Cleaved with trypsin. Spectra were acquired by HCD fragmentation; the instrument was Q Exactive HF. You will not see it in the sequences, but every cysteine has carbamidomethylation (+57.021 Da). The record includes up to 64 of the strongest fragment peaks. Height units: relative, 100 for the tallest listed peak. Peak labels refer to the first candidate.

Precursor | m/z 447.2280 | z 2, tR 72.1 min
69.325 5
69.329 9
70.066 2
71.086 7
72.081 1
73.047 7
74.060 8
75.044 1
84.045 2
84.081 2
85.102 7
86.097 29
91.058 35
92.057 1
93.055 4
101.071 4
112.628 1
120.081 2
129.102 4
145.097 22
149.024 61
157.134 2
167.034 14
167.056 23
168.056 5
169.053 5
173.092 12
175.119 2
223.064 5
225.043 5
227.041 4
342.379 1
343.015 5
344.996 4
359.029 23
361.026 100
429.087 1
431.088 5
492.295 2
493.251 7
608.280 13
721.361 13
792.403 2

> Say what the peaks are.
175.119: y1 +R, 493.251: y4 +NFG, 608.280: y5 +D, 721.361: y6 +I, 792.403: y7 +A, 173.092: b2 +TA, 74.060: a1, 145.097: a2, 86.097: imm. L/I, 120.081: imm. F

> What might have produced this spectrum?
TAIDNFGR 99%

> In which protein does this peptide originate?
SCP2 domain-containing protein (dhs-28, Q21481), residues 83 to 90.

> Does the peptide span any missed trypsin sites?
Zero.

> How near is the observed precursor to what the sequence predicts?
The expected m/z is 447.2274, making the error +1.3 ppm.

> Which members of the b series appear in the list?
b2.